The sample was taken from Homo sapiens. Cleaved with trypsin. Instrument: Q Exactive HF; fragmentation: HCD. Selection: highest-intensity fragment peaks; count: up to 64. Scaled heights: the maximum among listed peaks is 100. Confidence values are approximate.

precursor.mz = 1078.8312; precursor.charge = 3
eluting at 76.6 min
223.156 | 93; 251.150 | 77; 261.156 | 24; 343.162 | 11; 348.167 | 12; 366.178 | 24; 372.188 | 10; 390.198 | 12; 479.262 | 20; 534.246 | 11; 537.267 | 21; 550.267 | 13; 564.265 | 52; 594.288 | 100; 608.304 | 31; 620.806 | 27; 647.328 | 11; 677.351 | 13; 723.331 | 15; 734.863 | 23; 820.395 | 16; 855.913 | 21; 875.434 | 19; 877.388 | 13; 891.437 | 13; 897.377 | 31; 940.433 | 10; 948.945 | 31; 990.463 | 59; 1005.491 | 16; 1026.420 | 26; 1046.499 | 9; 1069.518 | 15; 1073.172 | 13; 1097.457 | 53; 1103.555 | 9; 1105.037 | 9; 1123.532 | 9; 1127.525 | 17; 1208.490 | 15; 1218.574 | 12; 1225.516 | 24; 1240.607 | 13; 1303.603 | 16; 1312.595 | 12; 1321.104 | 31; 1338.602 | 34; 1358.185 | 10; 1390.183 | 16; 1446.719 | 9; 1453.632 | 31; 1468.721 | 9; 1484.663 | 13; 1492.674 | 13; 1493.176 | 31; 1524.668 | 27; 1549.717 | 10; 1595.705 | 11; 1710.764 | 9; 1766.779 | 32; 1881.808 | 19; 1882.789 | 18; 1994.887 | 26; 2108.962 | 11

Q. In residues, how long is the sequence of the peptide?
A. 29 amino acid residues.

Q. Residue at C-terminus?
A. Lysine, K.

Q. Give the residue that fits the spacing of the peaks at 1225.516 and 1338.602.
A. The residue matching the gap of 113.086 is leucine or isoleucine (L/I), residue mass 113.084.

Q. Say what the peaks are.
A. 223.156: a2 | 251.150: b2 | 261.156: y2 | 348.167: b3-H2O | 366.178: b3 | 372.188: y3-H2O | 390.198: y3 | 479.262: b4 | 534.246: internal PNNAH | 537.267: y4 | 564.265: b10 2+ | 594.288: b5 | 608.304: y5 | 620.806: b11 2+ | 647.328: internal PNNAHI | 677.351: b12 2+ | 723.331: y6 | 734.863: b13 2+ | 820.395: b15 2+ | 855.913: b16 2+ | 891.437: b17 2+ | 897.377: y7 | 940.433: b18-NH3 2+ | 948.945: b18 2+ | 990.463: b9 | 1005.491: b19 2+ | 1026.420: y8 | 1069.518: b20 2+ | 1097.457: y9 | 1105.037: b21 2+ | 1127.525: b10 | 1208.490: y10-NH3 | 1225.516: y10 | 1240.607: b11 | 1312.595: y24-NH3 2+ | 1321.104: y24 2+ | 1338.602: y11 | 1453.632: y12 | 1468.721: b13 | 1492.674: y27 2+ | 1493.176: y27 2+ M+1 | 1524.668: y13 | 1595.705: y14 | 1766.779: y16 | 1881.808: y17 | 1994.887: y18

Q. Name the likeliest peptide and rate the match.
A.
- HIDIDPNNAHILDGNAADLQAEC[Propionamide]DAFENK (90%)

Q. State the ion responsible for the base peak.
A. The annotation at m/z 594.288 is b5, which stands for the first 5 residues (HIDID), charge 1+.

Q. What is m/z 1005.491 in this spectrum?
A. The peak at m/z 1005.491 comes from b19 2+, that is, the first 19 residues (HIDIDPNNAHILDGNAADL), charge 2+.

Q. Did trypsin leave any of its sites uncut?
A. There are none.

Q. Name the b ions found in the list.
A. b2, b3, b4, b5, b9, b10, b11, b12, b13, b15, b16, b17, b18, b19, b20 and b21.